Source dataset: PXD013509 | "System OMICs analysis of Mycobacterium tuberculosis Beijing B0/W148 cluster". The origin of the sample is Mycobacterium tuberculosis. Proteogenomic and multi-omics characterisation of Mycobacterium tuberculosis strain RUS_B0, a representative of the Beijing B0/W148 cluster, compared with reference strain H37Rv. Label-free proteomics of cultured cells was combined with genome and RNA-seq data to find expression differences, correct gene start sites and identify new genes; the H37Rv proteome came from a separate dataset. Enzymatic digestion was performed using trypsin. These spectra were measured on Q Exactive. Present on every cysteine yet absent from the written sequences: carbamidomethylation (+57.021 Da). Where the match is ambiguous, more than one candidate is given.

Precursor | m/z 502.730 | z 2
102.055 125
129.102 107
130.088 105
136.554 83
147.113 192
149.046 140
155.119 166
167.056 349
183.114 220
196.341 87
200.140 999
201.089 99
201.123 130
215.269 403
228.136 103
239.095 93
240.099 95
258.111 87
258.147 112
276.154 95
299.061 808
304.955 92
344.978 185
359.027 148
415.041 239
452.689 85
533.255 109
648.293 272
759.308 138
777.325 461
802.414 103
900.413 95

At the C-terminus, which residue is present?
Lysine, i.e. K.

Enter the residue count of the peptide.
Its length is 8 residues.

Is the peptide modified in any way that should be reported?
No.

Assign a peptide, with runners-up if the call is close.
NLEDEQEK
Match probability: 0.99

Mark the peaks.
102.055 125 E immonium
129.102 107 y1-H2O
130.088 105 y1-NH3
136.554 83 unknown
147.113 192 y1
149.046 140 unknown
155.119 166 unknown
167.056 349 unknown
183.114 220 unknown
196.341 87 unknown
200.140 999 a2
201.089 99 unknown
201.123 130 unknown
215.269 403 unknown
228.136 103 b2
239.095 93 unknown
240.099 95 unknown
258.111 87 unknown
258.147 112 y2-H2O
276.154 95 y2
299.061 808 unknown
304.955 92 unknown
344.978 185 unknown
359.027 148 unknown
415.041 239 unknown
452.689 85 unknown
533.255 109 y4
648.293 272 y5
759.308 138 y6-H2O
777.325 461 y6
802.414 103 unknown
900.413 95 unknown

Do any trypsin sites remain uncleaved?
Zero missed sites.

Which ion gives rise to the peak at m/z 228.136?
m/z 228.136: b2, the first 2 residues (NL), charge 1+.